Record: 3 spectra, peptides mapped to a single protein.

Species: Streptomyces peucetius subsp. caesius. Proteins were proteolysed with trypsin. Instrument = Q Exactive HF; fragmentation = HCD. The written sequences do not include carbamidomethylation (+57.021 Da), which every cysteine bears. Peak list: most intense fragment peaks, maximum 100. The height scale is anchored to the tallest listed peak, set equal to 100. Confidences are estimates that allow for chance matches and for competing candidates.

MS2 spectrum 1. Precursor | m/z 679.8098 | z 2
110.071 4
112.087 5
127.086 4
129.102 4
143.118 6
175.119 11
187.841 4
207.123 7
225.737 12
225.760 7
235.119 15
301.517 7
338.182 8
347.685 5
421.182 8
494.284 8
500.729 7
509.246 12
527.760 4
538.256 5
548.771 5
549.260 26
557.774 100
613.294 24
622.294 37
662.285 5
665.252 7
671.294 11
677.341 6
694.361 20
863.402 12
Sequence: DEPHADAERYR
Posterior probability: 99%
Matched peaks: 110.07 -> imm(H), 112.09 -> imm(R-NH3), 175.12 -> y1, 207.12 -> int. PH-CO, 235.12 -> int. PH, 338.18 -> y2, 347.69 -> y5 2+, 421.18 -> int. PHAD, 494.28 -> y3, 500.73 -> y8-NH3 2+, 509.25 -> y8 2+, 548.77 -> y9-H2O 2+, 549.26 -> y9-NH3 2+, 557.77 -> y9 2+, 613.29 -> y10-H2O 2+, 622.29 -> y10 2+, 665.25 -> b6, 671.29 -> p-NH3 2+, 677.34 -> y5-NH3, 694.36 -> y5, 863.40 -> y7-NH3

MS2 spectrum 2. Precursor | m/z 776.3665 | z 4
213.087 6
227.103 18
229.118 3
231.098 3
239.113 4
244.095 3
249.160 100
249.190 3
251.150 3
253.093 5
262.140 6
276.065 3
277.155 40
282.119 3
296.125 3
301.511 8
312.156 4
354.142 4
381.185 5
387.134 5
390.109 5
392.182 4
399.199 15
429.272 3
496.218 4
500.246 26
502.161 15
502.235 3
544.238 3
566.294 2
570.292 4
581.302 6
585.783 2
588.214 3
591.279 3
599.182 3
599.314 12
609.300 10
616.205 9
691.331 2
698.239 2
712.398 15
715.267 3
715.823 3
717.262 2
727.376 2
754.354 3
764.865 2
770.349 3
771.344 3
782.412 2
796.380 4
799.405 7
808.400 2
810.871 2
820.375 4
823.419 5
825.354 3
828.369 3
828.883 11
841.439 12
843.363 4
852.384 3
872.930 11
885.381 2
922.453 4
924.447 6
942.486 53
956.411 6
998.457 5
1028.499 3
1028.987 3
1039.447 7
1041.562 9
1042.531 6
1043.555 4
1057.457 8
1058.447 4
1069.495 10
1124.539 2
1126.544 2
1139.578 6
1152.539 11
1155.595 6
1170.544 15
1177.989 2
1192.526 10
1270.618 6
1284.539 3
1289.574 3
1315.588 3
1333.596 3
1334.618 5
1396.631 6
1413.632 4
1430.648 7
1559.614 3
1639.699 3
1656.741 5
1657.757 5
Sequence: LYLDVGSHPEYATPECDNVTELVTHDK
Posterior probability: 99%
Matched peaks: 213.09 -> int. TE-H2O, 227.10 -> int. PE, 229.12 -> int. LD, 231.10 -> int. TE, 239.11 -> int. TH, 249.16 -> a2, 253.09 -> int. HD, 262.14 -> y2, 276.07 -> int. CD, 277.16 -> b2, 282.12 -> int. GSH, 354.14 -> int. THD, 381.19 -> y3-H2O, 387.13 -> int. PEC, 390.11 -> int. CDN, 392.18 -> int. YLD, 399.20 -> y3, 500.25 -> y4, 502.16 -> int. PECD, 581.30 -> y5-H2O, 599.31 -> y5, 616.21 -> int. PECDN, 712.40 -> y6, 715.27 -> int. PECDNV, 715.82 -> y12 2+, 771.34 -> y13-H2O 2+, 820.38 -> y14-NH3 2+, 823.42 -> y7-H2O, 828.88 -> y14 2+, 841.44 -> y7, 942.49 -> y8, 1041.56 -> y9, 1155.60 -> y10, 1270.62 -> y11, 1413.63 -> y25 2+, 1430.65 -> y12, 1639.70 -> y14-NH3, 1656.74 -> y14, 1657.76 -> y14 13C

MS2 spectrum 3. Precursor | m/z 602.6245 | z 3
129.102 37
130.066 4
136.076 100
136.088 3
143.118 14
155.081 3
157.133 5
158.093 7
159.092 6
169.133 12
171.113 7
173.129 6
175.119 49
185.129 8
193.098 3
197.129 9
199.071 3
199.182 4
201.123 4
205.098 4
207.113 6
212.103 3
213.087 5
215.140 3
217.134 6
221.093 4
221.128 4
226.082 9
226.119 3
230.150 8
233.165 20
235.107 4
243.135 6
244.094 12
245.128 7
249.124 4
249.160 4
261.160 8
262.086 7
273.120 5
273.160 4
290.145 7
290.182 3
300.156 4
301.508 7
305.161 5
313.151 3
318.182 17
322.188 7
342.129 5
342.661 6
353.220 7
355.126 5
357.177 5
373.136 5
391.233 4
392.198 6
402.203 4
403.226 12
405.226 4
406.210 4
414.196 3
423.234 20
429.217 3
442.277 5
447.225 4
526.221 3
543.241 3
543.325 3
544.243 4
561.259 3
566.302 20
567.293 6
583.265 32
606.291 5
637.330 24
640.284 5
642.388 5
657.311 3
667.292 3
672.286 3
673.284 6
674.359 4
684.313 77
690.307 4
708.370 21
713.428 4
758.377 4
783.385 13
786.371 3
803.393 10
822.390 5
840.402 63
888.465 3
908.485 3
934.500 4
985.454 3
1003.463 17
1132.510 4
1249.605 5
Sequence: IFGLENEYGVTCTFR
Posterior probability: 99%
Matched peaks: 136.08 -> imm(Y), 143.12 -> int. GL-CO, 158.09 -> y1-NH3, 171.11 -> int. GL, 173.13 -> int. VT-CO, 175.12 -> y1, 193.10 -> int. YG-CO, 201.12 -> int. VT, 205.10 -> int. FG, 215.14 -> int. LE-CO, 221.09 -> int. YG, 221.13 -> int. TF-CO, 226.08 -> int. EN-H2O, 233.17 -> a2, 243.14 -> int. LE, 244.09 -> int. EN, 249.12 -> int. TF, 261.16 -> b2, 262.09 -> int. TC, 300.16 -> int. GLE, 305.16 -> y2-NH3, 318.18 -> b3, 322.19 -> y2, 342.66 -> y5 2+, 355.13 -> int. ENE-H2O, 357.18 -> int. LEN, 373.14 -> int. ENE, 392.20 -> y6 2+, 405.23 -> y3-H2O, 406.21 -> y3-NH3, 414.20 -> int. GLEN, 423.23 -> y3, 447.23 -> int. FGLE, 583.27 -> y4, 667.29 -> y5-NH3, 684.31 -> y5, 783.39 -> y6, 786.37 -> b7-NH3, 803.39 -> b7, 822.39 -> y7-H2O, 840.40 -> y7, 985.45 -> y8-H2O, 1003.46 -> y8, 1132.51 -> y9

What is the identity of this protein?
Pup--protein ligase (pafA, A0ABY6I4L8).

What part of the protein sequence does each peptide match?
IFGLENEYGVTCTFR (5-19), LYLDVGSHPEYATPECDNVTELVTHDK (54-80), DEPHADAERYR (194-204).

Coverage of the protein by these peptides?
53 of 453 amino acid residues (12%).